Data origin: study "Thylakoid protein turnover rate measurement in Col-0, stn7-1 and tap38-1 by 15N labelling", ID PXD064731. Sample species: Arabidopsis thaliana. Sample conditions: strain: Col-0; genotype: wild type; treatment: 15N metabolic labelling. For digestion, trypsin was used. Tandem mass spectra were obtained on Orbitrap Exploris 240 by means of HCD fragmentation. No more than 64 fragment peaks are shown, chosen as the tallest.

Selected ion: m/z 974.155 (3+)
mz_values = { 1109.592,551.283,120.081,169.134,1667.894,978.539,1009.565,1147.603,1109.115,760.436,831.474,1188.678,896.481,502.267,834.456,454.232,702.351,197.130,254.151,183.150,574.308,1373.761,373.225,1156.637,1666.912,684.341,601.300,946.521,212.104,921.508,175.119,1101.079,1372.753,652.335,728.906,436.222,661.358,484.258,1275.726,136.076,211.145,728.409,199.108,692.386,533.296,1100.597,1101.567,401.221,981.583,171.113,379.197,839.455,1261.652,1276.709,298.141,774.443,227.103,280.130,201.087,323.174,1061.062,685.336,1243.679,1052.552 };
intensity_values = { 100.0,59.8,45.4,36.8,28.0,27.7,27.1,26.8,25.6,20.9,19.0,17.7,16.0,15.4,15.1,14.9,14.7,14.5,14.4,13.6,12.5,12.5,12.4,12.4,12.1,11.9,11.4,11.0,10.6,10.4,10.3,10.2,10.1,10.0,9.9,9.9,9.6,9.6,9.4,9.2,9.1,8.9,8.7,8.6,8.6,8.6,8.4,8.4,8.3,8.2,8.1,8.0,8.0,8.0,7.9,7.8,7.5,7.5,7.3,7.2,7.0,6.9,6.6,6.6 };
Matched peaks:
y_5: 533.296
y_6: 661.358
y_7: 774.443
y_8: 921.508
y_10: 1147.603
y_10^2: 574.308
y_11: 1261.652
b_6: 692.386
b_7: 839.455
b_8: 896.481
b_9: 1009.565
b_10: 1156.637
b_11: 1243.679
internal PEFIQS: 702.351
immonium F: 120.081
Candidates:
  RLGFAFFGIFSGTEENPEFIQSVEAK (confidence 90%)
Theoretical neutral mass: 2919.4443 Da
Matched intensity: 23%
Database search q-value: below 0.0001
Protein match: Rhodanese-like domain-containing protein 14, chloroplastic (At4g27700, Q94A65)
Taxon: Arabidopsis thaliana